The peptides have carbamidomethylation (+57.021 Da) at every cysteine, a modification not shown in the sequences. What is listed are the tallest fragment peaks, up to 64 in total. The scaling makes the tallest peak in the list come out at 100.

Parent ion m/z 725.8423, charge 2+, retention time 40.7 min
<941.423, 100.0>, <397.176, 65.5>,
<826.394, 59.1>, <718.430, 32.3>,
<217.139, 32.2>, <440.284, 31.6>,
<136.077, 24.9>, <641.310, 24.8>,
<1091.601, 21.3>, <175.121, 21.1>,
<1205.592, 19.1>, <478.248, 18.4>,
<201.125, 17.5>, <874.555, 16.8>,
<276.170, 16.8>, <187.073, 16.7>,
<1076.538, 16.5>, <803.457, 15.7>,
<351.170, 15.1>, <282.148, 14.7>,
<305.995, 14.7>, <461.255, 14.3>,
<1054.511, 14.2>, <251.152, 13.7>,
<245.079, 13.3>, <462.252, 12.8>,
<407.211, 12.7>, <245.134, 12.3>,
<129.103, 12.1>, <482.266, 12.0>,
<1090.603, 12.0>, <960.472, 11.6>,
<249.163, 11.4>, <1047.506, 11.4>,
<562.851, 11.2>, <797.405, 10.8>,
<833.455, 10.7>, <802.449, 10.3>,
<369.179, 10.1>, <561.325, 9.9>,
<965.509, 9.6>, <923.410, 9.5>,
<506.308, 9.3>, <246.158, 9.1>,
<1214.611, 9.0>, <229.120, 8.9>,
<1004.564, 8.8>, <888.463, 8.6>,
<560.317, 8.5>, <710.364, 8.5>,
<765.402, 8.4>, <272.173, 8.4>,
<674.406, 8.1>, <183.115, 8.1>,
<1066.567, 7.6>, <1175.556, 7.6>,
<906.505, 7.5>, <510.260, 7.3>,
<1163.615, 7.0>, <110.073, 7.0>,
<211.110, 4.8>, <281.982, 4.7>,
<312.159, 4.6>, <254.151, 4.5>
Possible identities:
* [Gln->pyro-Glu]-QVADIDGQYAMTR, 99%
Precursor error: +9.8 ppm | Share of listed intensity explained: 47% | Bonds covered: 10 of 12 | Source protein: Catenin beta-1 (CTNNB1, P35222) | Residues the ladder does not order: Q1-V2, G7-Q8
Fragment ions:
- y8, 941.423
- b4, 397.176
- y7, 826.394
- imm. Y, 136.077
- y5, 641.310
- y1, 175.121
- y4, 478.248
- DI-CO internal, 201.125
- y2, 276.170
- AD internal, 187.073
- b3, 282.148
- y9, 1054.511
- y3, 407.211
- a5, 482.266
- a4, 369.179
- y8-H2O, 923.410
- DI internal, 229.120
- a2, 183.115
- b5, 510.260
- b2, 211.110
- a3, 254.151

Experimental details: Material from Homo sapiens was analysed. The fragmentation method was HCD.